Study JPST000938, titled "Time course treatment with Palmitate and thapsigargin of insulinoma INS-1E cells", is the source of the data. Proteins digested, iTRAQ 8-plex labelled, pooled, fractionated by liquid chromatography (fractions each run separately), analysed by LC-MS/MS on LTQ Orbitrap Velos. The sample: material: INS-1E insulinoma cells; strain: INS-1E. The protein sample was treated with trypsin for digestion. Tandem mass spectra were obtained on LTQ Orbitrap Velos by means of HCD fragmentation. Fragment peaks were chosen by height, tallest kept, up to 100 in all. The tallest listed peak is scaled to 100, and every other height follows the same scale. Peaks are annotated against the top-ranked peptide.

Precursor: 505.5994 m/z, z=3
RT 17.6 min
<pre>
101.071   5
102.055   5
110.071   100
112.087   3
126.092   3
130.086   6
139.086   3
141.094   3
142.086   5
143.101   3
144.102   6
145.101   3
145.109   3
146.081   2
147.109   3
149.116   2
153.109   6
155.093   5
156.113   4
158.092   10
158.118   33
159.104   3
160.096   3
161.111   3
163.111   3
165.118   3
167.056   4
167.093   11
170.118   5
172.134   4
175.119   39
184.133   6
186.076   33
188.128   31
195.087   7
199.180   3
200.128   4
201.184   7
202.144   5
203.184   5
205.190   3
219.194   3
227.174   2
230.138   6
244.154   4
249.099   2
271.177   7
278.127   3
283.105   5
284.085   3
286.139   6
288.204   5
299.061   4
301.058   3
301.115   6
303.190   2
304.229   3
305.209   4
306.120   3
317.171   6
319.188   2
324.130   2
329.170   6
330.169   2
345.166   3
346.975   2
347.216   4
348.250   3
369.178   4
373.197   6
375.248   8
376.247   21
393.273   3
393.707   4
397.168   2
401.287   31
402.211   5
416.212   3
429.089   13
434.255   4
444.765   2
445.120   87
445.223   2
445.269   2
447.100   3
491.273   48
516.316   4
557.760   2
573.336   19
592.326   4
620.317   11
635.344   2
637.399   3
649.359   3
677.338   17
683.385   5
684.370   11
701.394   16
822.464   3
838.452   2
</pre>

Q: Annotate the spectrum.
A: imm Q 101.071; imm E 102.055; imm H 110.071; imm R-NH3 112.087; y1-NH3 158.092; internal GH-CO 167.093; y1 175.119; internal GH 195.087; internal LL-CO 199.180; internal LL 227.174; y2-NH3 271.177; internal GDL 286.139; y2 288.204; internal QGD 301.115; cleaved tag 305.209; internal EGH-H2O 306.120; internal EGH 324.130; a1 348.250; b1 376.247; y3 401.287; b2 491.273; y4 516.316; b8(2+) 557.760; y5 573.336; a3 592.326; b3 620.317; b4 677.338; y6-H2O 683.385; y6-NH3 684.370; y6 701.394; y7 838.452

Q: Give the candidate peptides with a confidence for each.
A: [+304.2054]-ADEGHQGDLLR
How sure: 0.99

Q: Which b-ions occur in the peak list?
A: b1, b2, b3, b4 and b8.

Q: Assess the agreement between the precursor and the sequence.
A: Calculated m/z 505.6003 implies an error of -1.8 ppm.

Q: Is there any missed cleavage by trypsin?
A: The peptide contains none.

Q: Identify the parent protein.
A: Bromodomain PHD finger transcription factor (Bptf, A0A8I5ZVH2, Rattus norvegicus), residues 1249 to 1259.